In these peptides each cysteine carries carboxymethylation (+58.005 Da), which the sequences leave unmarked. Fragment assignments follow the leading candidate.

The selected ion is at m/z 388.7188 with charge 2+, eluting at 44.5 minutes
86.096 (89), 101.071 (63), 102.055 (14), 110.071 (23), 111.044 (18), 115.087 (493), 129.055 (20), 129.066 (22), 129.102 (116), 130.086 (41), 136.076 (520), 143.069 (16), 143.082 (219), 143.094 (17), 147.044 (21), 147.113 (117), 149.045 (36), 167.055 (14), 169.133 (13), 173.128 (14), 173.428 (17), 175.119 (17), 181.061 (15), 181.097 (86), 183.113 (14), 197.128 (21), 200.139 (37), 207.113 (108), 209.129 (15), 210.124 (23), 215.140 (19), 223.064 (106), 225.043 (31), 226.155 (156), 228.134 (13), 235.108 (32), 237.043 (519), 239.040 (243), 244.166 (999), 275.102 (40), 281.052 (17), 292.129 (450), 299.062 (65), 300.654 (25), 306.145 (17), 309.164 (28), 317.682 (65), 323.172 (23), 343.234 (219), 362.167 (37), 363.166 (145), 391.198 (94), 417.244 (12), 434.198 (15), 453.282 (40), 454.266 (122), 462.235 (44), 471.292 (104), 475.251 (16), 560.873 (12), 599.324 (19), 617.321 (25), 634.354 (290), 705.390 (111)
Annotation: {"101.07": "imm. Q", "115.09": "a2", "129.10": "y1-H2O", "130.09": "y1-NH3", "136.08": "imm. Y", "143.08": "b2", "147.11": "y1", "169.13": "internal VP-CO", "197.13": "internal VP", "200.14": "internal QV-CO", "207.11": "internal AY-CO", "226.16": "y2-H2O", "228.13": "internal QV", "235.11": "internal AY", "244.17": "y2", "292.13": "internal YQ", "306.15": "b3", "317.68": "y5^2+", "343.23": "y3", "363.17": "internal AYQ", "391.20": "internal YQV", "434.20": "b4", "453.28": "y4-H2O", "454.27": "y4-NH3", "462.24": "internal AYQV", "471.29": "y4", "634.35": "y5", "705.39": "y6"}
Candidate sequences:
1. AAYQVPK (99%)
Modifications: none
Elemental formula: C36H57N9O10
Mass error: +0.3 ppm
Explained intensity: 73%
Backbone bonds with an ion: 6 of 6
From protein: Cell surface A33 antigen (Gpa33, Q9JKA5)
Protein positions: 279-285
Taxon: Mus musculus
Order taken from the database: none

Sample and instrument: Taxonomy: Mus musculus. Enzyme used for proteolysis: trypsin. Acquisition was done on Orbitrap Fusion.